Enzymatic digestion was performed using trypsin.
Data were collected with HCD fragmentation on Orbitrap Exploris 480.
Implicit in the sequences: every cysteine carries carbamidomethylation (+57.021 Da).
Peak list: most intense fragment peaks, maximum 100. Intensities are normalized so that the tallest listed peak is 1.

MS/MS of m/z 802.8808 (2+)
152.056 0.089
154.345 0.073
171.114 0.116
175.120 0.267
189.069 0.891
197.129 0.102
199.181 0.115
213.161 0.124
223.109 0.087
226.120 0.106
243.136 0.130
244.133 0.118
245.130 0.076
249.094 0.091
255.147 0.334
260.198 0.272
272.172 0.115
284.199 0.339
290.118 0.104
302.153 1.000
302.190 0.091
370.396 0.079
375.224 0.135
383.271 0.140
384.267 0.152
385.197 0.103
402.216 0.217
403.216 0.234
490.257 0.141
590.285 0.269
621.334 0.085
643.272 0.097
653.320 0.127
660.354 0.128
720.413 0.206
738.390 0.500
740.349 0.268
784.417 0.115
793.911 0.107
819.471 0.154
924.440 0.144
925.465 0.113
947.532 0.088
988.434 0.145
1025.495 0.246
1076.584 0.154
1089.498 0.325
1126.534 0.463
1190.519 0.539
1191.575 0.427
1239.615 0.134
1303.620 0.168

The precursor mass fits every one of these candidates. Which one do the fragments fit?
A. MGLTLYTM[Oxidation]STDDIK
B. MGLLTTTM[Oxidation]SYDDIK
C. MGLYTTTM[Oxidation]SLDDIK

Best fit: B

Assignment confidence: 99%
Peak annotations: b2 (189.069), y2 (260.198), internal GLL (284.199), b3 (302.153), y3 (375.224), y4 (490.257), y5 (653.320), y6 (740.349), y8-CH4SO (924.440), y8 (988.434), y9 (1089.498), y10-CH4SO (1126.534), y10 (1190.519), y11-CH4SO (1239.615), y11 (1303.620)